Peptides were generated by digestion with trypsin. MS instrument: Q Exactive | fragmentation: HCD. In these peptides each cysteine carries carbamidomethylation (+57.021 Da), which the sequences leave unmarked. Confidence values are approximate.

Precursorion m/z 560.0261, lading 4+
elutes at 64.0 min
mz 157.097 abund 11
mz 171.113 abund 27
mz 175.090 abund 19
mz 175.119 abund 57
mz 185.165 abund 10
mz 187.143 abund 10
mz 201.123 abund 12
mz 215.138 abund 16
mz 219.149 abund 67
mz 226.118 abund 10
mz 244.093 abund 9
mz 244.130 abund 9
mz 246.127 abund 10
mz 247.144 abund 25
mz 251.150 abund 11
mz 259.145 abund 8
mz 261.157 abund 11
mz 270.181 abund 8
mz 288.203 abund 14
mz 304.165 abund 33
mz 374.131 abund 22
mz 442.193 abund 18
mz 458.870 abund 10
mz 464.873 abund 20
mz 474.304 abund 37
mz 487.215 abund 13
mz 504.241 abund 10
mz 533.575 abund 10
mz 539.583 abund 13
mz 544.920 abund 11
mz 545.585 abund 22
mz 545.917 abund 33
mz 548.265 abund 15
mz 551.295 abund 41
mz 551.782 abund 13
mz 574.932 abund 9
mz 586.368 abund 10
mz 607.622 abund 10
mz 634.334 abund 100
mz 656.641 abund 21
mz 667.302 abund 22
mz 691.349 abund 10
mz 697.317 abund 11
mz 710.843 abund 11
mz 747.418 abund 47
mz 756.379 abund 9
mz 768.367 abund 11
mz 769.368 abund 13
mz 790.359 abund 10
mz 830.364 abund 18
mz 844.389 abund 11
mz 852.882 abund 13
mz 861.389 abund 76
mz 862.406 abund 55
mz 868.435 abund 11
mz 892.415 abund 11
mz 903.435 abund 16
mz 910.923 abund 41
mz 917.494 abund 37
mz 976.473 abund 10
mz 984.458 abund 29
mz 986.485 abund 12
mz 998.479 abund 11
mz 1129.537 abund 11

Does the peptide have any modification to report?
No modifications to list.

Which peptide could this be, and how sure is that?
IGVFVGEDKYGNKYYENNK, probability 99%

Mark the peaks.
261.157 (y2+), 504.241 (y4+), 667.302 (y5+), 830.364 (y6+), 1129.537 (y9+), 710.843 (y11++), 768.367 (y12++), 861.389 (y14++), 910.923 (y15++), 607.622 (y15+++), 984.458 (y16++), 656.641 (y16+++), 171.113 (b2+), 270.181 (b3+), 244.130 (y2-NH3+), 487.215 (y4-NH3+), 852.882 (y14-NH3++), 304.165 (GVF internal)

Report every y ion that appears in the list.
y2, y4, y5, y6, y9, y11, y12, y14, y15 and y16.

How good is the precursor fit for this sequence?
The m/z should be 560.0273 in theory, so the error is -2.1 ppm.